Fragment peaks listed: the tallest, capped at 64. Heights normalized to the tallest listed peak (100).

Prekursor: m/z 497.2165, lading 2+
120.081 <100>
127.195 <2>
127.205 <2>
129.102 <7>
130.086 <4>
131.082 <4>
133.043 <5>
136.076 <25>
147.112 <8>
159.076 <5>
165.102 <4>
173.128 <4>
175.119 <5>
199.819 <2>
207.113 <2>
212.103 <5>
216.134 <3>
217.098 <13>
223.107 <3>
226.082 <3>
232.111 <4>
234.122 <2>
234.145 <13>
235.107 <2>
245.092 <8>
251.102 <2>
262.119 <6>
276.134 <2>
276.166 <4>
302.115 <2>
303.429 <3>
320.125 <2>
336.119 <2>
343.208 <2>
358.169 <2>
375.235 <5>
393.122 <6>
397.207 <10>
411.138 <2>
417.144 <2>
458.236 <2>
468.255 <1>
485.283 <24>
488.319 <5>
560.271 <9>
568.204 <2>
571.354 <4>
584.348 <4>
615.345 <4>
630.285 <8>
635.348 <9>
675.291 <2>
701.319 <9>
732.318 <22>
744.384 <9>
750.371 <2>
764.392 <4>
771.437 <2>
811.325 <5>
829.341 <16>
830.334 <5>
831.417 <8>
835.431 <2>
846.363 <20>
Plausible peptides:
#1 FNGDYYSK	0.90
Modifications: none
Calculated mass: 992.4240 Da
Precursor error: -5.5 ppm
Cleavages seen: 7 of 7
Measured neutral mass: 992.418 Da
Order not fixed by the main ion series: none
Explained peaks: immonium F 120.081 | immonium Y 136.076 | y6 732.318 | y7 846.363 | y7-NH3 829.341 | y2 234.145 | y3 397.207 | y4 560.271 | b2-NH3 245.092 | y1 147.112 | y1-H2O 129.102 | b2 262.119 | y1-NH3 130.086 | y2-H2O 216.134 | b4-NH3 417.144 | internal GDY 336.119 | y5 675.291 | a2 234.122 | b3-NH3 302.115
Further peaks fit a co-eluting peptide: YSC[Carbamidomethyl]VPVNR (2+), giving y1 175.119 | b2 251.102 | y4 485.283 | y5 584.348 | y6 744.384 | y7 831.417

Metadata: Cleaved with trypsin. Ions fragmented via HCD.